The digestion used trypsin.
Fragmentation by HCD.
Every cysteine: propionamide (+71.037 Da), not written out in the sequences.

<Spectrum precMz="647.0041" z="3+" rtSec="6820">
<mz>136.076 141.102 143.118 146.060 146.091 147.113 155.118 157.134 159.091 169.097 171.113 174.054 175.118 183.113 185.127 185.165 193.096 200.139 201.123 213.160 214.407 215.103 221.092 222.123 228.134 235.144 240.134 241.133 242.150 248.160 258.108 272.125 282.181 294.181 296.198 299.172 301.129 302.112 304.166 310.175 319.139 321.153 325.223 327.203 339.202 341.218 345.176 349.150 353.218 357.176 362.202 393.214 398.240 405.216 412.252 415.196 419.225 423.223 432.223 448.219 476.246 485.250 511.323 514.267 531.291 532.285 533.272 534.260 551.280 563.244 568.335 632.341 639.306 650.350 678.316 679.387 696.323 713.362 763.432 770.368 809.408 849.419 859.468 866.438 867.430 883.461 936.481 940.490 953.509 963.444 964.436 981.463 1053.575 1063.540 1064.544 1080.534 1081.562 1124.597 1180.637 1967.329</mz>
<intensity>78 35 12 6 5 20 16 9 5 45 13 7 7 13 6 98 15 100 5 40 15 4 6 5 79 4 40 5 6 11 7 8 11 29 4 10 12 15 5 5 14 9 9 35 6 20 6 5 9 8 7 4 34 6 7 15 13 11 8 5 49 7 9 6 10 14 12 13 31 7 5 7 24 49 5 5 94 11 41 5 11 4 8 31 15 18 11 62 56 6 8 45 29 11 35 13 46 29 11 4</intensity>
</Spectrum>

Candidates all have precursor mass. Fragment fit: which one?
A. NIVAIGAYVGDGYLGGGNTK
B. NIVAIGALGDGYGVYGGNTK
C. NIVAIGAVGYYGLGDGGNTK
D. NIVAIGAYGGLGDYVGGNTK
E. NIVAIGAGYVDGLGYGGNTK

E; NIVAIGAGYVDGLGYGGNTK.

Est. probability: 99%
Fragment annotation: {"imm Y": 136.076, "y1": 147.113, "a2": 200.139, "b2": 228.134, "internal-AIG": 242.150, "y2": 248.160, "internal-VDG": 272.125, "internal-IGAG": 299.172, "b3-17": 310.175, "b3": 327.203, "internal-VAIG": 341.218, "y3-17": 345.176, "internal-GAGY": 349.150, "y3": 362.202, "b4": 398.240, "y8^2+": 405.216, "y4": 419.225, "y5": 476.246, "b5": 511.323, "y6": 639.306, "y7-18": 678.316, "y7": 696.323, "y8": 809.408, "y9-17": 849.419, "b9": 859.468, "y9": 866.438, "y10-18": 963.444, "y10-17": 964.436, "y10": 981.463, "y11": 1080.534}